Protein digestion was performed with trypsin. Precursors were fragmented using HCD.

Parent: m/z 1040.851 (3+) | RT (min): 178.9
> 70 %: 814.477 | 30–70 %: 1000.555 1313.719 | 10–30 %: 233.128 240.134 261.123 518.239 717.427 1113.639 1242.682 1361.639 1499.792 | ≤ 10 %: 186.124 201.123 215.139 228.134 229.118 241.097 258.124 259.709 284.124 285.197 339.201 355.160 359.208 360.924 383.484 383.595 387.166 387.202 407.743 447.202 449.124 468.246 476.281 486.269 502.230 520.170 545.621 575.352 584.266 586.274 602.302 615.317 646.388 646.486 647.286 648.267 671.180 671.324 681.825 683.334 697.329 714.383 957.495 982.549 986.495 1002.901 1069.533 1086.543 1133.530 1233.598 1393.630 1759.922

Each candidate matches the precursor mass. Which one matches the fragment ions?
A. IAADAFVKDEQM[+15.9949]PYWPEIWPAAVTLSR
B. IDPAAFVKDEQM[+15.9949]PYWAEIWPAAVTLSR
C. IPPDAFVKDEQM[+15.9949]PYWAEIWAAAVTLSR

Result: B, IDPAAFVKDEQM[+15.9949]PYWAEIWPAAVTLSR. Series b and y, matched ions: 9 for A, 19 for B and 5 for C.

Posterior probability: 0.99
Labelled peaks: [(476.28, "y4"), (575.35, "y5"), (646.39, "y6"), (717.43, "y7"), (814.48, "y8"), (407.74, "y8++"), (1000.56, "y9"), (1113.64, "y10"), (1242.68, "y11"), (1313.72, "y12"), (1499.79, "y13"), (1759.92, "y15"), (229.12, "b2"), (468.25, "b5"), (615.32, "b6"), (714.38, "b7"), (957.50, "b9"), (1086.54, "b10"), (1361.64, "b12"), (982.55, "y9-H2O"), (1069.53, "b10-NH3"), (201.12, "a2"), (215.14, "internal-TL"), (233.13, "internal-PY-CO"), (240.13, "internal-PAA"), (258.12, "internal-WA"), (261.12, "internal-PY"), (284.12, "internal-DPA"), (339.20, "internal-PAAV"), (355.16, "internal-DPAA"), (387.17, "internal-WAE"), (387.20, "internal-PAAF"), (447.20, "internal-PYW"), (486.27, "internal-PAAFV"), (518.24, "internal-PYWA"), (520.17, "internal-DEQM[+15.9949]"), (647.29, "internal-PYWAE")]